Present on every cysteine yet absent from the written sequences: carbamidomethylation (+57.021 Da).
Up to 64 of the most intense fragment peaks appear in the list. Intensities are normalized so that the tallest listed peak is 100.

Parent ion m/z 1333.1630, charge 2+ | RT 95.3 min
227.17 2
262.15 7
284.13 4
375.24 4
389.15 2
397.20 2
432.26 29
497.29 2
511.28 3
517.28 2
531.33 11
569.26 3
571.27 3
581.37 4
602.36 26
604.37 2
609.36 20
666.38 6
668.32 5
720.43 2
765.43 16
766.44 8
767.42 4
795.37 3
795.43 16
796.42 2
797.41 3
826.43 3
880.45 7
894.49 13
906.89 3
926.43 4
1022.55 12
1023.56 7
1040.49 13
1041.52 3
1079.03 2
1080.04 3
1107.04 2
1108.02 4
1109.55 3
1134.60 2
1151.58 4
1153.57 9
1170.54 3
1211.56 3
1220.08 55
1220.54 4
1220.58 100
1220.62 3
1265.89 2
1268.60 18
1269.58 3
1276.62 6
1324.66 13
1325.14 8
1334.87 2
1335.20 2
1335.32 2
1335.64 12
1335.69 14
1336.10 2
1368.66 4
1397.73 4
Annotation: y22^2+ iso1 at 1220.58, y22^2+ at 1220.08, y4 at 432.26, y6 at 602.36, b6 at 609.36, y11 at 1268.60, y7 at 765.43, b8 at 795.43, y9 at 1040.49, b9 at 894.49, precursor-NH3^2+ at 1324.66, b10 at 1022.55, y5 at 531.33, y10 at 1153.57, y2 at 262.15, y8 at 880.45, b7 at 666.38, y23^2+ at 1276.62, b13 at 1397.73, y3 at 375.24, a6 at 581.37, b11 at 1151.58, PEG internal at 284.13, y22-NH3^2+ at 1211.56, PEGVGE internal at 569.26, y20^2+ at 1107.04, b2 at 227.17, DIC internal at 389.15
Best hit: ILPEGVGEVQEFVDICDYAVGLSR - 99%
Precursor error: +0.3 ppm
Intensity explained: 75%
Bond coverage: 19 of 23
Observed mass: 2664.311 Da
Order taken from the database: P3-E4, G5-V6, F12-V13, S23-R24

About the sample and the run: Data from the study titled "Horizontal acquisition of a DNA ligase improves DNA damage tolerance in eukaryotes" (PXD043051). The sample under study is from Adineta vaga. Experimental condition: material: whole animal soluble protein extract. Proteolytic enzyme: trypsin. Measurements were performed with timsTOF Pro as the instrument.